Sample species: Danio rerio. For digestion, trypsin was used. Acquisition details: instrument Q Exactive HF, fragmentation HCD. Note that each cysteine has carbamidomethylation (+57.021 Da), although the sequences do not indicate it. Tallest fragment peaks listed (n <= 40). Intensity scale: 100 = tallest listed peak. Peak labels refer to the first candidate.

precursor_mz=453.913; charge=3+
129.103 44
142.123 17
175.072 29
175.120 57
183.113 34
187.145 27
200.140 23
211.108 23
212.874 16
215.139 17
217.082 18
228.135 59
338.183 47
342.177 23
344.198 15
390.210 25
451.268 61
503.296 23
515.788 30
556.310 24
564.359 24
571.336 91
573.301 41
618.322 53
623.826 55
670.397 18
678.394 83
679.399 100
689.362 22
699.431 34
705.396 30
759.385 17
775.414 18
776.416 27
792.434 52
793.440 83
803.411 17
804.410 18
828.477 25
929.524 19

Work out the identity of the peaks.
175.120 (y1 +R) | 571.336 (y4 +PLW) | 699.431 (y5 +K) | 828.477 (y6 +E) | 929.524 (y7 +T) | 515.788 (y8(2+) +T) | 344.198 (y8(3+)) | 573.301 (y9(2+) +D) | 623.826 (y10(2+) +T) | 215.139 (b2 +LT) | 187.145 (a2)

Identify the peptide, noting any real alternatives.
LTDTTEKPLWR - 99%
Probably mixed in: LNNLIYR (2+), giving 228.135 (b2) | 338.183 (y2) | 342.177 (b3) | 451.268 (y3) | 678.394 (y5) | 792.434 (y6)